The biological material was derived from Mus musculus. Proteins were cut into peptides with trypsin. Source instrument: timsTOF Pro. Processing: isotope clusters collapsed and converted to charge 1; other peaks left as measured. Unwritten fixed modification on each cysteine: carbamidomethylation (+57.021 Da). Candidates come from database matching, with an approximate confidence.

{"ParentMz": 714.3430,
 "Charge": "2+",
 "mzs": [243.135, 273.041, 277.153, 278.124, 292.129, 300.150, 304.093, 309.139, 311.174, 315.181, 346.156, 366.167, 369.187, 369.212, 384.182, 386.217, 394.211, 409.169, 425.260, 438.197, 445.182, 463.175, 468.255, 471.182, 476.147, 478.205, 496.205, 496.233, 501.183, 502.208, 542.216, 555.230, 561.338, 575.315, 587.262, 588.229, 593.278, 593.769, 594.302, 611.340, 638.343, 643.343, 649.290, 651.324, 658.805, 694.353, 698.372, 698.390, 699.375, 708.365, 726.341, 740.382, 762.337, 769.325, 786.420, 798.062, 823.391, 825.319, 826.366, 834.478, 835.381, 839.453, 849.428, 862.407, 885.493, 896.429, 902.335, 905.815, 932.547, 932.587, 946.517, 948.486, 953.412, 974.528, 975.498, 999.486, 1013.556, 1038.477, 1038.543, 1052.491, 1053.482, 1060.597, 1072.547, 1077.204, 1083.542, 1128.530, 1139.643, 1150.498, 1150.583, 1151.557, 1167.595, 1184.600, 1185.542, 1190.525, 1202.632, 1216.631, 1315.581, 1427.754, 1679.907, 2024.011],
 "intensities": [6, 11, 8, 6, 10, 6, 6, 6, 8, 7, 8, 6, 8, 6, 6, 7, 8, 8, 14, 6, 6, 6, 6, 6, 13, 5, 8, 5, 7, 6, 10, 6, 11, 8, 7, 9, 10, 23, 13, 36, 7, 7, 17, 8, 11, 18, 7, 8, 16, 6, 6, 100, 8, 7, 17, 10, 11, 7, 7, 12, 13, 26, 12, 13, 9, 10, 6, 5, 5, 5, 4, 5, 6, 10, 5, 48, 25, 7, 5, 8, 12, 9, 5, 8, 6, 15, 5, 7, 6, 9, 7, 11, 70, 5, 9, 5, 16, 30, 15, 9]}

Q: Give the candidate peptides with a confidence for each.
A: LEGECVEWLHR
Assignment confidence: confident

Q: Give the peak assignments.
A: y5 = 740.382 | y9 = 1185.542 | y7 = 999.486 | y4 = 611.340 | y6 = 839.453 | y10-NH3²⁺ = 649.290 | y8 = 1128.530 | y3 = 425.260 | int(EGEC) = 476.147 | y9²⁺ = 593.278 | b3 = 300.150 | b2 = 243.135

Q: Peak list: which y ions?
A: y3, y4, y5, y6, y7, y8 and y9.

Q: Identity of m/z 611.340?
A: m/z: 611.340 | Ion: y4 | Description: the last 4 residues (WLHR), charge 1+